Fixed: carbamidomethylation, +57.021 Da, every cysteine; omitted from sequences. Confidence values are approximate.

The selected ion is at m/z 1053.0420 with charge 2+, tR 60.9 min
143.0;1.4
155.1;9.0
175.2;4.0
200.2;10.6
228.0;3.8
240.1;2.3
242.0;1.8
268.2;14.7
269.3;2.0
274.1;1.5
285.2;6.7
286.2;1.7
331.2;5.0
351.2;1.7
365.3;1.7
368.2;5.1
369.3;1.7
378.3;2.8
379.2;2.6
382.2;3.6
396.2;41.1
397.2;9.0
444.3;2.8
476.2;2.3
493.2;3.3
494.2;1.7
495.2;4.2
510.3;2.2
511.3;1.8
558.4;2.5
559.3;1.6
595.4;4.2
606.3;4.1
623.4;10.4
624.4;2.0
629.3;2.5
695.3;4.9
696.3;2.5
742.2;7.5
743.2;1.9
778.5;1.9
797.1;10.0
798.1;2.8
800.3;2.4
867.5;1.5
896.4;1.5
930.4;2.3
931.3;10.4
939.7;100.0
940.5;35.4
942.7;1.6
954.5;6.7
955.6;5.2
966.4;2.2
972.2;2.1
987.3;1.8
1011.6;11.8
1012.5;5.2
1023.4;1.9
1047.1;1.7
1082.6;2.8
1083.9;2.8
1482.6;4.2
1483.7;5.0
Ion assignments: 175.2 = y1; 274.1 = y2; 331.2 = y3; 444.3 = y4; 558.4 = y5; 629.3 = y6; 800.3 = y8; 954.5 = y10; 1011.6 = y11; 1082.6 = y12; 1482.6 = y16; 742.2 = y16++; 939.7 = y20++; 228.0 = b2; 382.2 = b4; 495.2 = b5; 623.4 = b6; 797.1 = y17-H2O++; 606.3 = b6-NH3; 200.2 = a2; 595.4 = a6; 624.4 = b6 isotope; 955.6 = y10 isotope; 1012.5 = y11 isotope
First choice: NIPGLQPSDTAGPGGNANIGVR
How sure: 98%
Modifications: none
Formula: C88H145N29O31
Precursor mass error: +1.6 ppm
Bonds covered: 14 of 21
Order not fixed by the main ion series: N1-I2, P3-G4, P7-T10, P13-G14, G15-N16

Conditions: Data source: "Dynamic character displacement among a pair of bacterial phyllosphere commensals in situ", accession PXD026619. The study's record names Rhizobium sp. Leaf68 and Sphingomonas sp. Leaf257. Digestion: trypsin. The peptide ions were fragmented by HCD; the mass spectrometer was Orbitrap Fusion. Fragments were measured at unit resolution, so match them within 0.5 m/z.